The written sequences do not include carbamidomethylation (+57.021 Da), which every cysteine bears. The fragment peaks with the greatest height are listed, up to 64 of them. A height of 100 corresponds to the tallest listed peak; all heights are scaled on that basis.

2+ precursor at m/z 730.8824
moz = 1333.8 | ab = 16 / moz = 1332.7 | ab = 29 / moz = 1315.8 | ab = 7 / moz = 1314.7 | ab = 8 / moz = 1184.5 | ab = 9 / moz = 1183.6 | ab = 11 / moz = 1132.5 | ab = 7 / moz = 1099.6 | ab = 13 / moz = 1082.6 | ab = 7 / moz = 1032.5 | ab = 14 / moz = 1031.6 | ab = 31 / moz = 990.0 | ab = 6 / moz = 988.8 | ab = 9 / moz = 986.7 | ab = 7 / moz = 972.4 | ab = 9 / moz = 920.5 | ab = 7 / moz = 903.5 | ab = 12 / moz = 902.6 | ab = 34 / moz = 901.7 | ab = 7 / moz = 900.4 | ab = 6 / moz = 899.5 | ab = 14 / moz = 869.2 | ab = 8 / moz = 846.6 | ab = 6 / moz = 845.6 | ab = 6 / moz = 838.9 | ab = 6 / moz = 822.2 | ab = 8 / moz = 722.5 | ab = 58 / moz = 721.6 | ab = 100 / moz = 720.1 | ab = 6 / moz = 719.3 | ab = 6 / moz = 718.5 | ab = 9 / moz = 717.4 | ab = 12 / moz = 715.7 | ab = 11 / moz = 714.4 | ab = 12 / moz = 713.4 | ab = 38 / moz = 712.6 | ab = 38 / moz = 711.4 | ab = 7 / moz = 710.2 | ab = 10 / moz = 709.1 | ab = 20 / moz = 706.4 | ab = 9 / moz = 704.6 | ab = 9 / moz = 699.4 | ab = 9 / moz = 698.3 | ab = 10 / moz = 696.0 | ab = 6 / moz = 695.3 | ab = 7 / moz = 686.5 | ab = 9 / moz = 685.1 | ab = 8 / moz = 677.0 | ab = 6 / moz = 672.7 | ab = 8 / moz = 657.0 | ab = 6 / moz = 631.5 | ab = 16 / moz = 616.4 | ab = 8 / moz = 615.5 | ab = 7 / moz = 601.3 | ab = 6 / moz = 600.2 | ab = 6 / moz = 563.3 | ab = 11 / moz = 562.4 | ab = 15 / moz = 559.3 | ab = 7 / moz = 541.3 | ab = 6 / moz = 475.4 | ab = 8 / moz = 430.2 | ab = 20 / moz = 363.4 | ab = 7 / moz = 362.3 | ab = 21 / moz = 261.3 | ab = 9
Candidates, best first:
- KGEDEGLGLSITGGK | 99%
Modifications: none | Elemental formula: C61H105N17O24 | Calculated mass: 1459.7518 Da | Precursor mass error: -1.1 ppm | Backbone bonds with an ion: 9 of 14 | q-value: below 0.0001 | Measured neutral mass: 1459.750 Da
Peak identities:
m/z 721.6: parent-H2O²⁺
m/z 902.6: y(10)
m/z 1031.6: y(11)
m/z 1332.7: y(14)
m/z 362.3: y(4)
m/z 430.2: b(4)
m/z 1333.8: y(14) iso1
m/z 562.4: y(6)
m/z 1032.5: y(11) iso1
m/z 899.5: b(9)
m/z 1099.6: b(11)
m/z 903.5: y(10) iso1
m/z 1183.6: b(12)-NH3
m/z 1184.5: b(12)-NH3 iso1
m/z 261.3: y(3)
m/z 616.4: b(6)
m/z 1314.7: b(14)
m/z 475.4: y(5)
m/z 1082.6: b(11)-NH3
m/z 986.7: b(10)
m/z 363.4: y(4) iso1
m/z 559.3: b(5)
m/z 541.3: b(5)-H2O
m/z 845.6: y(9)
m/z 900.4: b(9) iso1

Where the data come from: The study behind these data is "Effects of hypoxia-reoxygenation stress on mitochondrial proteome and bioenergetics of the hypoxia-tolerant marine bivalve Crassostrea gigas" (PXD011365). Sample origin: Magallana gigas. Sample details: material: gill mitochondria; extract: phosphoprotein-enriched mitochondrial proteins. Enzyme: trypsin. MS2 resolution: low (0.5 m/z tolerance).